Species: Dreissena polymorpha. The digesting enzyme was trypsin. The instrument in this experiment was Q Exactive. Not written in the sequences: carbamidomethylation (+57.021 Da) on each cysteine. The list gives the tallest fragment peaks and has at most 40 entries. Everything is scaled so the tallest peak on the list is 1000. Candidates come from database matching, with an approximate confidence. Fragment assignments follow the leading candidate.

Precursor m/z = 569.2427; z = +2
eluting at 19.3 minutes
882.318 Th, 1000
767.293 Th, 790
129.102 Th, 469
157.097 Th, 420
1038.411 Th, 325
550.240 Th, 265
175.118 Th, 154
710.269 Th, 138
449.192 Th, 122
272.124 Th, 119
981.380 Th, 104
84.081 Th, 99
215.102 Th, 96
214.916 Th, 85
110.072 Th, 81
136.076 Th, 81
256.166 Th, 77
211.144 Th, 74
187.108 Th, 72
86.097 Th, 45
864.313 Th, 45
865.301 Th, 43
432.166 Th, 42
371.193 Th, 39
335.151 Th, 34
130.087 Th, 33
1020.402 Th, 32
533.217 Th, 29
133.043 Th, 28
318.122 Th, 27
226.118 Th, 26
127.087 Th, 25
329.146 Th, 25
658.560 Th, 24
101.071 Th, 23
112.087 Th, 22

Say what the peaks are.
175.12  y1
335.15  y2
449.19  y3
550.24  y4
710.27  y5
767.29  y6
882.32  y7
981.38  y8
1038.41  y9
157.10  b2
256.17  b3
371.19  b4
318.12  y2-NH3
432.17  y3-NH3
533.22  y4-NH3
864.31  y7-H2O
1020.40  y9-H2O
129.10  a2
187.11  int(VN[Deamidated]-CO)
215.10  int(VN[Deamidated])
272.12  int(GVN[Deamidated])
329.15  int(GVN[Deamidated]G)
112.09  imm(R-NH3)
133.04  imm(C(cam))

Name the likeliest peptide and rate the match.
VGVN[Deamidated]GCTNCR (99%)

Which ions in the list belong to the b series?
b2, b3 and b4.